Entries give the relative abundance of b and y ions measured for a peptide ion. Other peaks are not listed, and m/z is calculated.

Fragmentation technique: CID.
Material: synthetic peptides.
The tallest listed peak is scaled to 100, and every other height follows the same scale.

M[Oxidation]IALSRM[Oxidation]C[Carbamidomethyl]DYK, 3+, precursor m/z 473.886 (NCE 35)
147.1128	1	y1
213.1052	2	y3++
261.1267	9	b2
293.1205	2	y4++
310.1761	57	y2
332.1638	9	b3
344.6942	1	b6++
366.6382	1	y5++
418.2119	1	b7++
425.2031	2	y3
444.6888	2	y6++
445.2479	4	b4
488.2048	11	y7++
498.2272	1	b8++
532.2800	1	b5
544.7468	11	y8++
555.7407	56	b9++
580.2654	100	y9++
585.2337	1	y4
636.8074	12	y10++
637.2723	12	b10++
688.3810	1	b6
732.2691	1	y5
835.4164	1	b7
975.4023	1	y7
1110.4740	1	b9

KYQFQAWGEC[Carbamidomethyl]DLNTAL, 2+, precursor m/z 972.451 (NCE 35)
292.1656	3	b2
304.1867	1	y3
418.2296	4	y4
420.2242	6	b3
505.2481	1	b8++
531.3137	4	y5
567.2925	14	b4
646.3406	2	y6
695.3511	26	b5
763.8403	4	b12++
766.3882	50	b6
806.3713	18	y7
820.8618	11	b13++
871.3856	38	b14++
906.9041	66	b15++
935.4139	14	y8
952.4676	100	b7
992.4354	26	y9
1009.4890	11	b8
1138.5316	38	b9
1178.5146	41	y10
1249.5518	22	y11
1298.5623	13	b10
1377.6104	8	y12
1413.5892	12	b11
1524.6787	8	y13
1526.6732	30	b12
1640.7162	13	b13
1652.7373	2	y14
1741.7639	1	b14
1812.8010	1	b15
1815.8007	1	y15

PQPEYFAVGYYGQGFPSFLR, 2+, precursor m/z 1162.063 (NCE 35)
323.1714	1	b3
435.2714	2	y3
452.2140	4	b4
522.3035	1	y4
586.2984	1	y10++
615.2773	5	b5
619.3562	46	y5
696.3408	1	y12++
762.3457	8	b6
766.4246	8	y6
781.3936	1	y14++
823.4461	21	y7
833.3828	13	b7
932.4512	24	b8
936.4594	2	y16++
951.5047	7	y8
989.4727	6	b9
1008.5261	36	y9
1113.5364	2	y19++
1152.5360	1	b10
1171.5895	30	y10
1315.5994	9	b11
1334.6528	18	y11
1372.6208	2	b12
1391.6743	100	y12
1490.7427	28	y13
1500.6794	4	b13
1557.7009	2	b14
1561.7798	22	y14
1704.7693	11	b15
1708.8481	12	y15
1801.8220	1	b16
1871.9115	4	y16
1888.8541	1	b17

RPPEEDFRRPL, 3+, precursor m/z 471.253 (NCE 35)
176.1106	1	b3++
193.1315	1	y3++
229.1547	1	y2
240.6319	1	b4++
254.1611	2	b2
271.1821	1	y4++
305.1532	1	b5++
344.7163	100	y5++
351.2139	1	b3
362.6667	1	b6++
385.2558	1	y3
402.2298	3	y6++
436.2009	1	b7++
466.7511	1	y7++
480.2565	2	b4
514.2514	1	b8++
531.2723	1	y8++
541.3569	1	y4
579.7988	3	y9++
592.3020	1	b9++
609.2991	1	b5
628.3251	5	y10++
640.8284	1	b10++
688.4253	1	y5
724.3260	28	b6
803.4523	1	y6
871.3945	1	b7
932.4948	1	y7
1061.5375	1	y8
1158.5902	1	y9

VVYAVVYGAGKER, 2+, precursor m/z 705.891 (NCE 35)
199.1441	1	b2
304.1616	5	y2
309.1719	1	y6++
362.2074	16	b3
390.7036	3	y7++
432.2565	8	y3
433.2445	47	b4
440.2378	5	y8++
489.2780	34	y4
525.2905	15	y10++
532.3130	54	b5
554.3135	2	b11++
560.3151	29	y5
606.8222	82	y11++
617.3365	81	y6
631.3813	23	b6
656.3564	13	y12++
780.3999	100	y7
794.4447	8	b7
851.4662	6	b8
879.4683	89	y8
922.5033	8	b9
978.5367	36	y9
979.5247	23	b10
1049.5739	14	y10
1107.6198	1	b11
1212.6372	12	y11
1236.6624	15	b12
1311.7056	1	y12

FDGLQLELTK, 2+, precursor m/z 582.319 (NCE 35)
248.1605	14	y2
263.1026	11	b2
302.1892	1	y5++
320.1241	8	b3
361.2445	26	y3
366.2185	1	y6++
422.7606	2	y7++
433.2082	10	b4
451.2713	1	y8++
490.2871	44	y4
508.7848	17	y9++
561.2667	14	b5
603.3712	63	y5
674.3508	12	b6
731.4298	100	y6
803.3934	10	b7
844.5139	24	y7
901.5353	33	y8
916.4775	10	b8
1016.5623	43	y9
1017.5251	24	b9

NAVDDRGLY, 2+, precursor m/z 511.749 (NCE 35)
182.0812	11	y1
186.0873	15	b2
254.6475	1	y4++
285.1557	40	b3
295.1652	2	y2
312.1610	1	y5++
336.1590	1	b6++
352.1867	1	y3
364.6697	1	b7++
369.6745	1	y6++
400.1827	3	b4
421.2118	13	b8++
454.7273	5	y8++
508.2878	1	y4
515.2096	1	b5
623.3148	12	y5
671.3107	3	b6
728.3322	4	b7
738.3417	100	y6
837.4101	80	y7
841.4163	45	b8
908.4472	1	y8

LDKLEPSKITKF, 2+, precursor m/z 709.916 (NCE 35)
229.1183	1	b2
294.1812	8	y2
357.2133	7	b3
362.2236	1	y6++
392.2160	2	b7++
395.2289	5	y3
410.7500	2	y7++
456.2635	2	b8++
470.2973	45	b4
475.2713	1	y8++
508.3130	10	y4
512.8055	1	b9++
531.8134	2	y9++
563.3293	13	b10++
595.8608	67	y10++
599.3399	42	b5
627.3768	100	b11++
636.4079	19	y5
653.3743	20	y11++
696.3926	2	b6
723.4399	3	y6
783.4247	1	b7
820.4927	80	y7
911.5197	6	b8
949.5353	28	y8
1024.6038	13	b9
1062.6194	24	y9
1125.6514	20	b10
1190.7144	1	y10
1253.7463	1	b11

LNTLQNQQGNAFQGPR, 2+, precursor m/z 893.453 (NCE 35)
272.1717	5	y2
329.1819	66	b3
329.1932	66	y3
442.2660	9	b4
457.2518	100	y4
551.7731	3	y10++
570.3246	16	b5
604.3202	81	y5
608.7945	1	y11++
672.8238	13	y12++
675.3573	52	y6
684.3675	21	b6
729.3658	39	y13++
779.8896	39	y14++
789.4002	28	y7
812.4261	30	b7
836.9111	8	y15++
846.4217	80	y8
940.4847	14	b8
974.4802	59	y9
997.5061	11	b9
1102.5388	28	y10
1111.5491	20	b10
1182.5862	23	b11
1216.5818	54	y11
1329.6545	12	b12
1344.6404	30	y12
1457.7131	30	b13
1457.7244	30	y13
1514.7346	9	b14
1558.7721	3	y14
1611.7874	31	b15

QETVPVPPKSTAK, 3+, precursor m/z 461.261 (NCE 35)
147.1128	1	y1
160.1024	1	y3++
218.1499	1	y2
258.1085	2	b2
316.1923	1	y6++
319.1976	1	y3
359.1561	1	b3
364.7187	100	y7++
406.2296	1	y4
414.2529	6	y8++
462.7793	1	y9++
488.7767	1	b9++
512.3135	3	y10++
532.2928	1	b10++
534.3246	1	y5
555.2773	1	b5
562.8373	12	y11++
618.3351	2	b12++
627.3586	4	y12++
631.3774	6	y6
654.3457	2	b6
728.4301	33	y7
751.3985	1	b7
827.4985	1	y8
924.5513	1	y9

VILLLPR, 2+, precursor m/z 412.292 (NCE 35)
175.1190	1	y1
213.1598	41	b2
272.1717	7	y2
306.2156	11	y5++
326.2438	19	b3
362.7576	2	y6++
385.2558	21	y3
439.3279	12	b4
498.3398	27	y4
552.4119	5	b5
611.4239	100	y5
649.4647	1	b6
724.5080	1	y6

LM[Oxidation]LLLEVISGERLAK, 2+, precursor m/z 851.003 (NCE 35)
261.1267	9	b2
331.2340	5	y3
374.2108	32	b3
437.2613	2	y8++
487.2949	42	b4
487.3351	42	y4
551.3168	1	y10++
600.3789	11	b5
616.3777	15	y5
664.4008	15	y12++
673.3992	59	y6
685.8892	13	b12++
720.9429	32	y13++
729.4215	13	b6
742.4313	11	b13++
760.4312	100	y7
777.9498	11	b14++
794.4606	13	y14++
828.4899	33	b7
873.5153	89	y8
941.5740	14	b8
972.5837	80	y9
1028.6061	7	b9
1085.6274	4	b10
1101.6262	90	y10
1214.6700	76	b11
1214.7103	76	y11
1327.7944	23	y12
1370.7712	7	b12
1440.8784	19	y13
1483.8552	11	b13
1554.8923	17	b14

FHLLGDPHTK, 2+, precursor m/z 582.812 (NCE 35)
248.1605	2	y2
285.1346	37	b2
299.1532	3	y5++
342.1792	1	b6++
384.2060	1	y7++
385.2194	1	y3
390.7056	1	b7++
398.2187	31	b3
459.2350	1	b8++
482.2722	100	y4
509.2774	12	y9++
509.7589	12	b9++
511.3027	16	b4
568.3242	3	b5
597.2991	2	y5
654.3206	21	y6
683.3511	91	b6
767.4046	29	y7
780.4039	1	b7
880.4887	51	y8
917.4628	3	b8
1017.5476	1	y9
1018.5105	3	b9

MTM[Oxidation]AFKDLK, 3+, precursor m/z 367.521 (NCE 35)
147.1128	2	y1
188.1155	1	y3++
233.0954	4	b2
252.1630	1	y4++
260.1969	61	y2
325.6972	1	y5++
361.2158	16	y6++
375.2238	1	y3
380.1308	1	b3
421.1828	59	b7++
434.7335	12	y7++
451.1680	1	b4
477.7248	2	b8++
485.2573	100	y8++
503.3188	1	y4
598.2364	1	b5
650.3872	1	y5
721.4243	1	y6
726.3314	1	b6
841.3583	1	b7